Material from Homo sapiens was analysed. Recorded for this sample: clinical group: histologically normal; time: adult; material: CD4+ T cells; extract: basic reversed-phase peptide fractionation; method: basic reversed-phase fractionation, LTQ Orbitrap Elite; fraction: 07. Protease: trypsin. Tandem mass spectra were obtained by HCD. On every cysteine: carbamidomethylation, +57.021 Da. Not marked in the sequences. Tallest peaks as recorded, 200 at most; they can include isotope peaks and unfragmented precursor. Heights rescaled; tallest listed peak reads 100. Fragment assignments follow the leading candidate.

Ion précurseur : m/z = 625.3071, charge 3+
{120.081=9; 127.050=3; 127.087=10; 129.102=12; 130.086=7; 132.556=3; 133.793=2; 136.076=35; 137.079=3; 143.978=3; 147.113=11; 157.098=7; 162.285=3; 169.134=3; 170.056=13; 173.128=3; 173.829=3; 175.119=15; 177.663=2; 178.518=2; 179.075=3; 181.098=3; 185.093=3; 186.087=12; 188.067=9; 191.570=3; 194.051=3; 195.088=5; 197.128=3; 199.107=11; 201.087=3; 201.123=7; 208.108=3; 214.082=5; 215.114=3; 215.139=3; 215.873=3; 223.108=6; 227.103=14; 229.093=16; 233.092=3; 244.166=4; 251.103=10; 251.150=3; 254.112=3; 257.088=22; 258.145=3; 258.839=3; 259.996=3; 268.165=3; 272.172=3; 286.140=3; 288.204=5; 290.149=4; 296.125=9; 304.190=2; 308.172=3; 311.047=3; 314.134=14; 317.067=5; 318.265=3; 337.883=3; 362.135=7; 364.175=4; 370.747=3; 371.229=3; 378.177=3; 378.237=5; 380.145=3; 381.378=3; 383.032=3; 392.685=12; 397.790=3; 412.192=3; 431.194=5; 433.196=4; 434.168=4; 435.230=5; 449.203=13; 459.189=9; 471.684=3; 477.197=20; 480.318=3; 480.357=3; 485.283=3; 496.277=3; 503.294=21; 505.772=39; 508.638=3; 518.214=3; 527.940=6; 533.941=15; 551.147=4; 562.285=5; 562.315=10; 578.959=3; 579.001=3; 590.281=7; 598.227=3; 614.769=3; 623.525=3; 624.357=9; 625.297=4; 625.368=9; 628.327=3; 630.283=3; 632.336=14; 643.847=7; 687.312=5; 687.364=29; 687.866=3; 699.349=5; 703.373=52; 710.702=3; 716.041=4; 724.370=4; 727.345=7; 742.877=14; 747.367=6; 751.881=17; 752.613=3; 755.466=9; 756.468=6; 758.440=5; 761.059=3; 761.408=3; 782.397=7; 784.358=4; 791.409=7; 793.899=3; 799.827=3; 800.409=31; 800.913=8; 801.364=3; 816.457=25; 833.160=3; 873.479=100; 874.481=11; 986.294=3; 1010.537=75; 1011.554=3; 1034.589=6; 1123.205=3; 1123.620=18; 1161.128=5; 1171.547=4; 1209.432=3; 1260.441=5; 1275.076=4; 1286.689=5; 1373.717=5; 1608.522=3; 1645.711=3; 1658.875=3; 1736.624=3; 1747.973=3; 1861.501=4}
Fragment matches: {"175.119": "y1 +R", "288.204": "y2 +L", "503.294": "y4 +SQ", "632.336": "y5 +E", "703.373": "y6 +A", "816.457": "y7 +I", "873.479": "y8 +G", "1010.537": "y9 +H", "505.772": "y9^2", "1123.620": "y10 +I", "562.315": "y10^2", "1286.689": "y11 +Y", "643.847": "y11^2", "1373.717": "y12 +S", "687.364": "y12^2", "751.881": "y13^2 +E", "800.409": "y14^2 +P", "533.941": "y14^3", "188.067": "b2 +[+43.0058]-GS", "1171.547": "b11", "485.283": "y4-18", "742.877": "y13-18^2", "791.409": "y14-18^2", "170.056": "b2-18", "257.088": "b3-18", "157.098": "SP-28 internal", "185.093": "SP internal", "195.088": "HG internal", "199.107": "PE-28 internal", "201.087": "AE internal", "223.108": "SY-28 internal", "227.103": "PE internal", "233.092": "SY-18 internal", "251.103": "SY internal", "251.150": "IH internal", "296.125": "SPE-18 internal", "308.172": "IHG internal", "314.134": "SPE internal", "362.135": "ESY-18 internal", "380.145": "ESY internal", "477.197": "PESY internal", "590.281": "PESYI internal", "727.345": "PESYIH internal", "136.076": "imm(Y)", "137.079": "imm(Y) iso1", "687.866": "y12^2 iso1", "800.913": "y14^2 iso1", "874.481": "y8 iso1"}
Likeliest peptide: [+43.0058]-GSSPESYIHGIAESQLR (confidence 0.99)
Modifications: carbamylation on the N-terminus; Molecular formula: C79H124N24O29; Theoretical neutral mass: 1872.8966 Da; Precursor mass error: +1.5 ppm; Explained intensity: 61%; Bonds covered: 14 of 16; Organism: Homo sapiens; Observed mass: 1872.899 Da; Order not fixed by the main ion series: G1-S2, S14-Q15